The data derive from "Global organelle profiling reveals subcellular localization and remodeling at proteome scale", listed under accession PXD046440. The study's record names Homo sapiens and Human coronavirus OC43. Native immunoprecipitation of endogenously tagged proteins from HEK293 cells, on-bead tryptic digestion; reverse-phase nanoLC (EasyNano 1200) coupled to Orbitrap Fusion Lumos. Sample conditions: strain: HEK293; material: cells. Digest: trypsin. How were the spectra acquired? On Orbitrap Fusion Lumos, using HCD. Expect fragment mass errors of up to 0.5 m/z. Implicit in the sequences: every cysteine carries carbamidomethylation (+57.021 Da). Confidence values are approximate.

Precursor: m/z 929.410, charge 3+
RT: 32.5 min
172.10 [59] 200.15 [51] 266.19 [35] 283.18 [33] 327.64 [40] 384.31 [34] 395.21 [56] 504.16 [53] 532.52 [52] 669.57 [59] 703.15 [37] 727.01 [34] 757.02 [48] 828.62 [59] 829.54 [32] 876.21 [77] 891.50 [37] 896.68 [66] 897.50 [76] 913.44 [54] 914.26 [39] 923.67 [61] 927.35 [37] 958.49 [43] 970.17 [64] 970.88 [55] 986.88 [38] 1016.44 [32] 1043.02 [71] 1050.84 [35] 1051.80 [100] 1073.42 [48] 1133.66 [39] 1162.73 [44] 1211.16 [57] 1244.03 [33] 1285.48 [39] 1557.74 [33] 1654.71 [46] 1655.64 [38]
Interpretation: QATYGYYLGNPAEFHDSSDHHTFK as its M+1 isotope 0.35; QATYGYYLGN[+0.9840]PAEFHDSSDHHTFK 0.30
Precursor neutral mass: 2785.208 Da (M+1 peak)
Ion assignments for the leading candidate: 1051.80 [y18(2+)], 970.17 [y17(2+)], 669.57 [y5], 172.10 [a2], 395.21 [y3], 913.44 [y16(2+)], 532.52 [y4], 200.15 [b2], 1073.42 [y9], 1654.71 [y14], 958.49 [y8], 1655.64 [y14 13C], 1557.74 [y13], 283.18 [b3-18]